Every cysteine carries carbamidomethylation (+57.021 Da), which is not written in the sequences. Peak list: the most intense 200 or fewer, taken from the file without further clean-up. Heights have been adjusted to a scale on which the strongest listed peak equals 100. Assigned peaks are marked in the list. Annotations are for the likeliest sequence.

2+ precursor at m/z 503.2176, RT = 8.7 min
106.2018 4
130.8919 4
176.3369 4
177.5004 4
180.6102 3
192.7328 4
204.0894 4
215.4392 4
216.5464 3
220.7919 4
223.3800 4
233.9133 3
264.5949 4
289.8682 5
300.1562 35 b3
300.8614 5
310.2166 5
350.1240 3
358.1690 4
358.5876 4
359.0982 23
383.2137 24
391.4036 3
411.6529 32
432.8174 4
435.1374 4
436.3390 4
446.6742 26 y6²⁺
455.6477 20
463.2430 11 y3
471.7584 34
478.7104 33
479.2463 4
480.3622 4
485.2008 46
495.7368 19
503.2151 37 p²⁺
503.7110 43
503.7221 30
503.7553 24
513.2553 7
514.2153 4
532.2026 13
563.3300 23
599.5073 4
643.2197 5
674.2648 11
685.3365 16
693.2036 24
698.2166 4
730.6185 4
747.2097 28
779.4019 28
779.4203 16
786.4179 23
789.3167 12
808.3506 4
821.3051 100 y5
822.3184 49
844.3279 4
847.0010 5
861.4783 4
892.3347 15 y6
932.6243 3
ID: LADY(+79.97)CRK (0.90)
Modified residues: phosphorylation on Y4 | Molecular formula: C39H65N12O15PS | Error: +5.5 ppm | Precursor neutral mass: 1004.421 Da

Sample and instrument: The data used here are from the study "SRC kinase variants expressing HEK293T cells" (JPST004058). The sample originates from Homo sapiens. Experimental condition: strain: HEK293T; material: cell lysate; extract: TiO2 phosphopeptide enrichment. Peptides were generated by digestion with trypsin.